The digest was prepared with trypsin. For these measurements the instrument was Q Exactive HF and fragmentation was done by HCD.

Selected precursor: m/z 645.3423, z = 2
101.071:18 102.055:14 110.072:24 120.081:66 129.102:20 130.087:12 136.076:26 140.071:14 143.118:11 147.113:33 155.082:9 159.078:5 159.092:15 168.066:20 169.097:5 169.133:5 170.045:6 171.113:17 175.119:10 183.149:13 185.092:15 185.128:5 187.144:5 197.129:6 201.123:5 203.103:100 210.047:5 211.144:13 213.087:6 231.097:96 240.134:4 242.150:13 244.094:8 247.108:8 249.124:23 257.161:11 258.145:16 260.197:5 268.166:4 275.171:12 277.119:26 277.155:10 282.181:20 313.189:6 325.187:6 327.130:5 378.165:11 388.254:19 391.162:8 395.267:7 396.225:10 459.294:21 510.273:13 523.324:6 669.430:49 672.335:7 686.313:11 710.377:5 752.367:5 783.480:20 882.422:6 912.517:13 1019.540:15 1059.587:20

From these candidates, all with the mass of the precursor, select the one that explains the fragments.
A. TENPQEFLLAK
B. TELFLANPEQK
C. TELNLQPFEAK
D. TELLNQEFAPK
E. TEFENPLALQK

Chosen: E (TEFENPLALQK). How many b and y ions does each candidate match? 3 for A, 4 for B, 3 for C, 3 for D and 10 for E.

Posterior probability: 0.99
Ions assigned: immonium Q 101.071; immonium E 102.055; immonium F 120.081; y1-H2O 129.102; y1-NH3 130.087; y1 147.113; int(PL-CO) 183.149; int(LA) 185.128; a2 203.103; int(PL) 211.144; b2-H2O 213.087; b2 231.097; int(LQ) 242.150; int(EN) 244.094; int(EF-CO) 249.124; y2-H2O 257.161; y2-NH3 258.145; y2 275.171; int(EF) 277.119; int(PLA) 282.181; int(ALQ) 313.189; int(NPL) 325.187; b3 378.165; y3 388.254; int(FEN) 391.162; int(PLAL) 395.267; int(NPLA) 396.225; y4 459.294; int(PLALQ) 523.324; y6 669.430; y7 783.480; y8 912.517; y9 1059.587